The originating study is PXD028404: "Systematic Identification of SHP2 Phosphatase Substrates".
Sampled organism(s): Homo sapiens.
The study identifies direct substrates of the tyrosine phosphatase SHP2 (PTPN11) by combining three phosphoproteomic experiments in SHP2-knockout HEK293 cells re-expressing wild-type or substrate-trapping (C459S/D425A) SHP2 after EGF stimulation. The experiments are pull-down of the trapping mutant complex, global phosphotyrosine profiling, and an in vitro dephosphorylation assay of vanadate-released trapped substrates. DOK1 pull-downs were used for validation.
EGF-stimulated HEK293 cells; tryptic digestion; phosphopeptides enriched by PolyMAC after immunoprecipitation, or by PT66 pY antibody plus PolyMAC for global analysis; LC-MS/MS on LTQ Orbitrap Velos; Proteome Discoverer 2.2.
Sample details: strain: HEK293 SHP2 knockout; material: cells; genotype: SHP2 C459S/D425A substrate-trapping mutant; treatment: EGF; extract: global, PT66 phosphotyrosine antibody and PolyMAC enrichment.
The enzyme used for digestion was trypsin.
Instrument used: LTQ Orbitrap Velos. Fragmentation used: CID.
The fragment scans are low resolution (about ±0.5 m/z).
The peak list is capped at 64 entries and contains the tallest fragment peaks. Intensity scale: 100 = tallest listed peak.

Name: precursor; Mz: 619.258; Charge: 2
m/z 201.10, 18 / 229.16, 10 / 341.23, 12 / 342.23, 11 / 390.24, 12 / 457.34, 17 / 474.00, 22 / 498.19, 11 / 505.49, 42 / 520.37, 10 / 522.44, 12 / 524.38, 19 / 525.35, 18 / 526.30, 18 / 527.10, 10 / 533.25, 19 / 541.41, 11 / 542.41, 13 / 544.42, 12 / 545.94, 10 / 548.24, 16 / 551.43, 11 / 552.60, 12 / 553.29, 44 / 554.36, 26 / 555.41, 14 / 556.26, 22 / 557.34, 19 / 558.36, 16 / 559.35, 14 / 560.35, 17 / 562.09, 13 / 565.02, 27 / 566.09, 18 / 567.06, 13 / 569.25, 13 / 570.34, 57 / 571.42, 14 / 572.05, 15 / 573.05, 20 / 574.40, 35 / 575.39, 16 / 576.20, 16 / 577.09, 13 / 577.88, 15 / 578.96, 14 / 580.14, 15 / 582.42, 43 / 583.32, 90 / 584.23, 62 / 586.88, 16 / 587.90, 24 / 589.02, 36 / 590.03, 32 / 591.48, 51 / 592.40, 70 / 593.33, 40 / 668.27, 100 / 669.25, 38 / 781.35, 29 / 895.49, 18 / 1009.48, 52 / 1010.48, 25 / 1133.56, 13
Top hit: DINNIDYY(ph)K
Estimated probability: 70%
Next best: DINNIDY(ph)YK - 30%
Localization is not certain.
Protein match: Fibroblast growth factor receptor 2 (FGFR2, P21802) | Protein positions: 650-658 | Taxon: Homo sapiens | Precursor neutral mass: 1236.501 Da
Ions assigned (top candidate):
* 390.24 = y2+
* 553.29 = y3+
* 668.27 = y4+
* 781.35 = y5+
* 895.49 = y6+
* 1009.48 = y7+
* 505.49 = y7++
* 562.09 = y8++
* 229.16 = b2+
* 457.34 = b4+
* 570.34 = b5+
* 201.10 = a2+
* 571.42 = b5+ 13C
* 669.25 = y4+ 13C
* 1010.48 = y7+ 13C